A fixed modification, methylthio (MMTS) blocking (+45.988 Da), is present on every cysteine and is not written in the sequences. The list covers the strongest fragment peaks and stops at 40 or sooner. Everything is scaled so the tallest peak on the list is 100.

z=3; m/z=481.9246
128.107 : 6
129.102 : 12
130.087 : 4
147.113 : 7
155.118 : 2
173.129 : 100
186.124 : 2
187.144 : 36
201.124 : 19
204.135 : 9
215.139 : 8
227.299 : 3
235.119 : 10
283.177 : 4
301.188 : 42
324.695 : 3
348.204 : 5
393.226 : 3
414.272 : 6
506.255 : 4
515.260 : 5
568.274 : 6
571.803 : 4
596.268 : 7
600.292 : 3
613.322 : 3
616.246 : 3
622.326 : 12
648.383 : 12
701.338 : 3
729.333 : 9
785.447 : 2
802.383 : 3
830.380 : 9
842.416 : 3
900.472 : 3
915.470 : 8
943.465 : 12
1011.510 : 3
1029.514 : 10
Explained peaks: y1 = 147.113, y2 = 204.135, y3 = 301.188, y4 = 414.272, y6 = 648.383, y6²⁺ = 324.695, y7 = 785.447, y7²⁺ = 393.226, y8 = 900.472, y9 = 1029.514, y9²⁺ = 515.260, y10²⁺ = 571.803, y11²⁺ = 622.326, b2 = 201.124, y1-H2O = 129.102, y1-NH3 = 130.087, y2-H2O = 186.124, y3-H2O = 283.177, y9-H2O = 1011.510, y9-H2O²⁺ = 506.255, y11-H2O²⁺ = 613.322, a2 = 173.129, internal TI-CO = 187.144, internal TI = 215.139, internal HP = 235.119, internal PHL = 348.204
Matches:
1. TVTIEDHPHLPGK | 99%
Mods: none
Formula: C64H102N18O20
Mass error: +0.1 ppm
Intensity explained: 81%
Bond coverage: 10 of 12
Measured neutral mass: 1442.752 Da

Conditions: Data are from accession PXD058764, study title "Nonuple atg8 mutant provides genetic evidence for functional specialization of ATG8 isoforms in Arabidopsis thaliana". The specimen is from Arabidopsis thaliana. Sample conditions: strain: Col-0; material: seedlings, 7-day-old; extract: streptavidin pull-down of biotinylated proteins, on-bead trypsin digest. Cleaved with trypsin. The instrument was Orbitrap Exploris 480, and the fragmentation method was HCD.